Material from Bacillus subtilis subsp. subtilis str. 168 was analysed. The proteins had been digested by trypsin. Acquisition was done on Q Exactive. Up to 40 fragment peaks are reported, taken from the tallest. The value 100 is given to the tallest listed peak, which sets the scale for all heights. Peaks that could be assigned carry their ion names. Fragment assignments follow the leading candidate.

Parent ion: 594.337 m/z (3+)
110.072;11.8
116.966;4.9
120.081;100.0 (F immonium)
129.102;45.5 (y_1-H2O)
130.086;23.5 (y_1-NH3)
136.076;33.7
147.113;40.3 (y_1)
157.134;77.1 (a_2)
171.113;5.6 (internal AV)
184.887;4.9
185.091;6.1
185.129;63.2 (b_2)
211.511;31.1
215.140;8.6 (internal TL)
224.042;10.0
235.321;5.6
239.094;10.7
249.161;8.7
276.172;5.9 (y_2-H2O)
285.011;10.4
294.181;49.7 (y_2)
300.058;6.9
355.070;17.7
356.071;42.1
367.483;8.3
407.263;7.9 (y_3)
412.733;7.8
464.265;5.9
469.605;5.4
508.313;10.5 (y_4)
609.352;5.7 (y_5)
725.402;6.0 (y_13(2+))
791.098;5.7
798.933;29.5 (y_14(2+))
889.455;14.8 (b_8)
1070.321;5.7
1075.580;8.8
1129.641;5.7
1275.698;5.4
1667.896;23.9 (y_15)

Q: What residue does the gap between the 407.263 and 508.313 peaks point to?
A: The gap amounts to 101.050; the matching residue is threonine (T) at residue mass 101.048.

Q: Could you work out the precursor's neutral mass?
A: 1779.989 Da, calculated as (m/z − 1.00728) × 3.

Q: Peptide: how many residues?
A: 16 residues in total.

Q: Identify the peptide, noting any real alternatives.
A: IAFTGRNELAVTTLFK (confident)

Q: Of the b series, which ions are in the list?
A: b2 and b8.

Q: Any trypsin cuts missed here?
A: 1, located after R6.